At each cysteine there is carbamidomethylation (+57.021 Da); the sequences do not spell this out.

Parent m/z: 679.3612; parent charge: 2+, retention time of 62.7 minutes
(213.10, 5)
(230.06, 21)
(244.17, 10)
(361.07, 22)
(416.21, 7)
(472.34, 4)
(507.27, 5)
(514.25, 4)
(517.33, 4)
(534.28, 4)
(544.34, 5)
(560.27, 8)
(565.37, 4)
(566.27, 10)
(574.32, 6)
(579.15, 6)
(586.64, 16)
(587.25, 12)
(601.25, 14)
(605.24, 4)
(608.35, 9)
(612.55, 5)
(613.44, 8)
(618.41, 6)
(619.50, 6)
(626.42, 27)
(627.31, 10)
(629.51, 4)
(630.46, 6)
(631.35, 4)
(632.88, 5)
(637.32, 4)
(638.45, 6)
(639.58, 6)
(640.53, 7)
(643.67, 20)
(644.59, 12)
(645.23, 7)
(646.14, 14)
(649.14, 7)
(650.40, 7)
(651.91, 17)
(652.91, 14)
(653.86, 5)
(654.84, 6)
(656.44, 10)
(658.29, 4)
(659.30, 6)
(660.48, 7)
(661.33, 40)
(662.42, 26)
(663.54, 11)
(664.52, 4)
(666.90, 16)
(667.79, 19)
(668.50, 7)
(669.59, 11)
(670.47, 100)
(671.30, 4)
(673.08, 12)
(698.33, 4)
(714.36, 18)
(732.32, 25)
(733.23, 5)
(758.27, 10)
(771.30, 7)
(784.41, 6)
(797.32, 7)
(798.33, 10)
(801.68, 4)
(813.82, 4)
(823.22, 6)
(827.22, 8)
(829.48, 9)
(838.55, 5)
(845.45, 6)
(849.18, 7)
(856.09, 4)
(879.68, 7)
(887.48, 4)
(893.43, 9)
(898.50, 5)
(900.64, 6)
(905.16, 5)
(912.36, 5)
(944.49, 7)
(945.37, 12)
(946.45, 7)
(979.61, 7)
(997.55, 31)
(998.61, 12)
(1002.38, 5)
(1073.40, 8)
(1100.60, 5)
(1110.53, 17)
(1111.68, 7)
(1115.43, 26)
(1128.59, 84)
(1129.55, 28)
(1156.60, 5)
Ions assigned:
* 213.10 = y2-NH3
* 230.06 = y2
* 361.07 = y3
* 517.33 = y5
* 574.32 = y6
* 608.35 = b7-H2O
* 626.42 = b7
* 627.31 = b7 13C
* 661.33 = y7
* 670.47 = p-H2O^2
* 732.32 = y8
* 733.23 = y8 13C
* 784.41 = b9
* 845.45 = y9
* 898.50 = b11
* 979.61 = b12-H2O
* 997.55 = b12
* 998.61 = b12 13C
* 1100.60 = a13
* 1110.53 = b13-H2O
* 1111.68 = b13-H2O 13C
* 1128.59 = b13
* 1129.55 = b13 13C
Best match: LLGGATIASGGVMPN
ID confidence: secure, 99%
Modifications: none
Monoisotopic mass: 1356.7071 Da
Matched intensity: 43%
Bonds covered: 8 of 14
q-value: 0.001
Observed mass: 1356.708 Da
Order taken from the database: L1-T6, P14-N15

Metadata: Proteins were digested with trypsin. Precursors were fragmented using CID. Fragments were measured at unit resolution, so match them within 0.5 m/z.